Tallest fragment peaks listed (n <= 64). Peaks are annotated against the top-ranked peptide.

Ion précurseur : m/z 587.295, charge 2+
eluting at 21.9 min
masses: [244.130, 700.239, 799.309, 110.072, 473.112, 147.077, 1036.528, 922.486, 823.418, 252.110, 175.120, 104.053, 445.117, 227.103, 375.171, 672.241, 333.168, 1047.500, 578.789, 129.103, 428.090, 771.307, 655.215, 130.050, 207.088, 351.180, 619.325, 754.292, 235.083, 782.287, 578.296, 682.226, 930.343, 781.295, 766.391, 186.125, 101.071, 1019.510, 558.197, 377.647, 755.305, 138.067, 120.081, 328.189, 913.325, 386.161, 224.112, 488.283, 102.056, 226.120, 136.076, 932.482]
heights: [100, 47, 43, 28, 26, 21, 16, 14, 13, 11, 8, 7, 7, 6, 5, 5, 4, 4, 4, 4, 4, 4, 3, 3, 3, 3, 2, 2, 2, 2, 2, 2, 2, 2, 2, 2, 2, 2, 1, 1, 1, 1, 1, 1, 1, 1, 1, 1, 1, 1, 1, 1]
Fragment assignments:
175.120	y1 +R
488.283	y4 +VVD
619.325	y5 +M
766.391	y6 +F
823.418	y7 +G
922.486	y8 +V
1036.528	y9 +N
252.110	b2 +HN
351.180	b3 +V
1019.510	y9-17
235.083	b2-17
333.168	b3-18
224.112	a2
578.296	p-18^2
578.789	p-17^2
104.053	immonium M
110.072	immonium H
120.081	immonium F
First choice: HNVGFMVVDR [0.90]
PTMs: none; Chemical formula: C51H80N16O14S; Calculated mass: 1172.5761 Da; Cleavages seen: 7 of 9; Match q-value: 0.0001; Observed mass: 1172.575 Da

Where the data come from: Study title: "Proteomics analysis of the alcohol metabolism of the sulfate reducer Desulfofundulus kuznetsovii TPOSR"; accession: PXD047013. Source species: Desulfofundulus sp. TPOSR. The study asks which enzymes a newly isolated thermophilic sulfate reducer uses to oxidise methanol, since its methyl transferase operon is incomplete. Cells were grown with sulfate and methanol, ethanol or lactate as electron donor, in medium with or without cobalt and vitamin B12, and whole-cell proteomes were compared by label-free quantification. The protein sample was treated with trypsin for digestion. Instrument: Orbitrap Exploris 480; fragmentation: HCD.